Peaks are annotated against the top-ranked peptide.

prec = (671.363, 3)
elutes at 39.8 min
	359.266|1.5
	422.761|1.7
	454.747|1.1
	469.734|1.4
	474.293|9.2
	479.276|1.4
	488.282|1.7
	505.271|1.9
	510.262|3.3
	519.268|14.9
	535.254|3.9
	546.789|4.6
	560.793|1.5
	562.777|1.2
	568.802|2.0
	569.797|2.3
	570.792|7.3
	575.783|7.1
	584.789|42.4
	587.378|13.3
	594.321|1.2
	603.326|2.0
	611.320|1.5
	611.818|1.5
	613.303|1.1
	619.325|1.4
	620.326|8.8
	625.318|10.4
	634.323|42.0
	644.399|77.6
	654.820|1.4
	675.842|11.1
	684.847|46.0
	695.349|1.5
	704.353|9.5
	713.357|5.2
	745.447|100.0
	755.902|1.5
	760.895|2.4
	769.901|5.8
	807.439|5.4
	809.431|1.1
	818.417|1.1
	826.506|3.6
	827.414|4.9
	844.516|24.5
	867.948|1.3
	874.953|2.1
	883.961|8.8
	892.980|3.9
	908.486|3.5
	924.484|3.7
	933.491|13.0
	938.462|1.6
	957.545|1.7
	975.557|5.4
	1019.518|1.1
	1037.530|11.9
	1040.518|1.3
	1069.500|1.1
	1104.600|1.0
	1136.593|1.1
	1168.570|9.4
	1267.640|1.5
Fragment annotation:
y3: 359.266
y4: 474.293
y5: 587.378
y6: 644.399
y7: 745.447
y8: 844.516
y8^2+: 422.761
y9: 975.557
y9^2+: 488.282
y10: 1104.600
y11^2+: 603.326
y16^2+: 892.980
b7: 807.439
b8: 908.486
b8^2+: 454.747
b9: 1037.530
b9^2+: 519.268
b10: 1168.570
b10^2+: 584.789
b11: 1267.640
b11^2+: 634.323
b12^2+: 684.847
b13^2+: 713.357
b14^2+: 769.901
b15^2+: 827.414
b16^2+: 883.961
b17^2+: 933.491
y8-H2O: 826.506
y9-H2O: 957.545
y9-H2O^2+: 479.276
y11-H2O^2+: 594.321
b9-H2O: 1019.518
b9-H2O^2+: 510.262
b10-H2O^2+: 575.783
b11-H2O^2+: 625.318
b12-H2O^2+: 675.842
b13-H2O^2+: 704.353
b14-H2O^2+: 760.895
b16-H2O^2+: 874.953
b17-H2O^2+: 924.484
Likeliest peptide: VQVEHTITEMVTGIDIVK (confident)
Cleavages seen: 12 of 17
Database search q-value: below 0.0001
Taxon: Staphylococcus aureus
Precursor neutral mass: 2011.067 Da

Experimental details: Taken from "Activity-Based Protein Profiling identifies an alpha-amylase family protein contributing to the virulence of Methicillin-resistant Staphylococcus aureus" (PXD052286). Sample source (organism): Staphylococcus aureus. Experimental condition: strain: USA300 JE2; material: cells; medium: tryptic soy agar with 100 mM MgCl2; time: 24 h growth; extract: streptavidin enrichment of probe-labelled proteins. Proteins were cut into peptides with trypsin. Fragment spectra were generated by CID and measured on LTQ Orbitrap.